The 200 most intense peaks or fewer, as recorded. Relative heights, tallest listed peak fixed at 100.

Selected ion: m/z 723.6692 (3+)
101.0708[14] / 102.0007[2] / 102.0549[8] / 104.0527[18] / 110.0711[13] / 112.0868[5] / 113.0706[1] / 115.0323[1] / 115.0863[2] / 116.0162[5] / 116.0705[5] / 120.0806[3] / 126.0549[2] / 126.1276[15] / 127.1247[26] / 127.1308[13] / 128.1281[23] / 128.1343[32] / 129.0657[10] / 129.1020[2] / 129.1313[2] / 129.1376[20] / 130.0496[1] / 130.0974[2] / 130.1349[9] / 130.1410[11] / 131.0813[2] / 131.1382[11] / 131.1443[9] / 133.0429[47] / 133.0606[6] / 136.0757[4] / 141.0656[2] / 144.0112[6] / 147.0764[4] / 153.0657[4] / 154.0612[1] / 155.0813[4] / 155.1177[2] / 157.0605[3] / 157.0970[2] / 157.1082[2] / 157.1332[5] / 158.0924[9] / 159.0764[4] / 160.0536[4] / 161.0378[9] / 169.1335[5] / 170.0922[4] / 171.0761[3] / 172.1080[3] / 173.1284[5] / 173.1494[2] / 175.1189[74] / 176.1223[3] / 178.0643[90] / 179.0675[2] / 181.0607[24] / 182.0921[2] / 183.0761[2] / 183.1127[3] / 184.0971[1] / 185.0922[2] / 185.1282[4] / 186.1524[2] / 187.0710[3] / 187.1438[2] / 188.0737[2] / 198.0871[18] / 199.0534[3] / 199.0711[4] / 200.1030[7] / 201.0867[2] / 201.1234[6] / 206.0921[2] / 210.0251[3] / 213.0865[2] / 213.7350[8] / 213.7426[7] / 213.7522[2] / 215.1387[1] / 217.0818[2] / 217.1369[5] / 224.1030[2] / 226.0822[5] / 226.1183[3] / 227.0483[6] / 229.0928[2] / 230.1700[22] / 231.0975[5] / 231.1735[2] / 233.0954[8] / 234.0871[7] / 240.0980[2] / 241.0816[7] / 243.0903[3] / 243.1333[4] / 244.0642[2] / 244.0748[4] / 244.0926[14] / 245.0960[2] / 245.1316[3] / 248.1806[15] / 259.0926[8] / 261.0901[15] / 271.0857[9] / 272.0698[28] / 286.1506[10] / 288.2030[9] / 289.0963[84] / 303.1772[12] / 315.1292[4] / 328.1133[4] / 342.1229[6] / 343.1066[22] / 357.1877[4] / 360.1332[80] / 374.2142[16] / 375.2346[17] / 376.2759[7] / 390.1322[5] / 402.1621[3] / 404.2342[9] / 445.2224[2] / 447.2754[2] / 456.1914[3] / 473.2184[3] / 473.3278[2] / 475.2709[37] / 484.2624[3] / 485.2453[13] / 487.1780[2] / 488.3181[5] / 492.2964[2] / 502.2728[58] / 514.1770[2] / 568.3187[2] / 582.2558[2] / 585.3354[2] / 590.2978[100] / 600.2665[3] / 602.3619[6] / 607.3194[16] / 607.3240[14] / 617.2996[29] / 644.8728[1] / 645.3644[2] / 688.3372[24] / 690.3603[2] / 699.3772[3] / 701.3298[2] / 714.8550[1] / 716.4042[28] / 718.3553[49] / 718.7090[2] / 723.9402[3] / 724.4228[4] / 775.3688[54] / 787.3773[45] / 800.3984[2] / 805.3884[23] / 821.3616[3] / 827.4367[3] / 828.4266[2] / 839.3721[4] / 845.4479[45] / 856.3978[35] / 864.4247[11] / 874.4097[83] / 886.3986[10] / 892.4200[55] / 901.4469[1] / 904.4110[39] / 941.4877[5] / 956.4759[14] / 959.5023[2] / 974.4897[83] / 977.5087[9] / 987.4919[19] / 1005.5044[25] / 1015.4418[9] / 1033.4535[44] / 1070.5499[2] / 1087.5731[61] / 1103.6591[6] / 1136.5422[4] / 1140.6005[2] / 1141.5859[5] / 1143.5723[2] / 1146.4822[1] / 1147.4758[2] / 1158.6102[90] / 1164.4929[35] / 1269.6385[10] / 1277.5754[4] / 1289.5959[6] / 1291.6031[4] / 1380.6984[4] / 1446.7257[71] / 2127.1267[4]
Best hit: [TMT6plex]-SSADQSSLMEESADQAQR (confident, 99%)
Modified residues: a TMT 6/10/11-plex tag on the N-terminus
Elemental formula: C82[13C]4H142N25[15N]O37S
Monoisotopic mass: 2167.9854 Da
Error: +0.2 ppm
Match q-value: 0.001
Protein match: Dynamin-2 (DNM2, P50570)
Residues: 701-718
Neutral mass: 2167.986 Da
Fragment assignments:
- 175.1189: y1
- 303.1772: y2
- 374.2142: y3
- 502.2728: y4
- 617.2996: y5
- 688.3372: y6
- 775.3688: y7
- 904.4110: y8
- 1033.4535: y9
- 1164.4929: y10
- 1277.5754: y11
- 404.2342: b2
- 475.2709: b3
- 590.2978: b4
- 718.3553: b5
- 805.3884: b6
- 892.4200: b7
- 1005.5044: b8
- 1136.5422: b9
- 157.1082: y1-H2O
- 158.0924: y1-NH3
- 286.1506: y2-NH3
- 357.1877: y3-NH3
- 484.2624: y4-H2O
- 485.2453: y4-NH3
- 886.3986: y8-H2O
- 1015.4418: y9-H2O
- 1146.4822: y10-H2O
- 1147.4758: y10-NH3
- 701.3298: b5-NH3
- 787.3773: b6-H2O
- 874.4097: b7-H2O
- 987.4919: b8-H2O
- 447.2754: a3
- 690.3603: a5
- 864.4247: a7
- 977.5087: a8
- 131.0813: int(SA-CO)
- 141.0656: int(SA-H2O)
- 159.0764: int(SA)
- 172.1080: int(QA-CO)
- 173.1284: int(SL-CO)
- 183.1127: int(SL-H2O)
- 187.0710: int(AD)
- 199.0711: int(ES-H2O)
- 200.1030: int(QA)
- 201.1234: int(SL)
- 217.0818: int(ES)
- 217.1369: int(LM-CO)
- 231.0975: int(EE-CO)
- 233.0954: int(ME-CO)
- 241.0816: int(EE-H2O)
- 244.0926: int(DQ)
- 245.1316: int(LM)
- 259.0926: int(EE)
- 261.0901: int(ME)
- 315.1292: int(ADQ)
- 390.1322: int(MEE)
- 402.1621: int(SADQ)
- 101.0708: Q immonium
- 102.0549: E immonium
- 104.0527: M immonium
- 112.0868: R-NH3 immonium
- 230.1700: tag ion
- 126.1276: tag reporter
- 127.1247: tag reporter
- 127.1308: tag reporter
- 128.1281: tag reporter
- 128.1343: tag reporter
- 129.1313: tag reporter
- 129.1376: tag reporter
- 130.1349: tag reporter
- 130.1410: tag reporter
- 131.1382: tag reporter
- 131.1443: tag reporter
- 176.1223: y1 isotope
- 231.1735: tag ion isotope
- 245.0960: int(DQ) isotope

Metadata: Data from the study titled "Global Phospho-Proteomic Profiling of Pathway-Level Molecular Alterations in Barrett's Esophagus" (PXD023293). In terms of species, the sample is from Homo sapiens. Recorded for this sample: material: esophageal biopsy; multiplexed: Barrett's esophagus, paired adjacent normal and non-Barrett's control biopsies. The proteins were cleaved with trypsin. The instrument used was Q Exactive HF-X. Processing: isotope clusters collapsed and converted to charge 1; other peaks left as measured.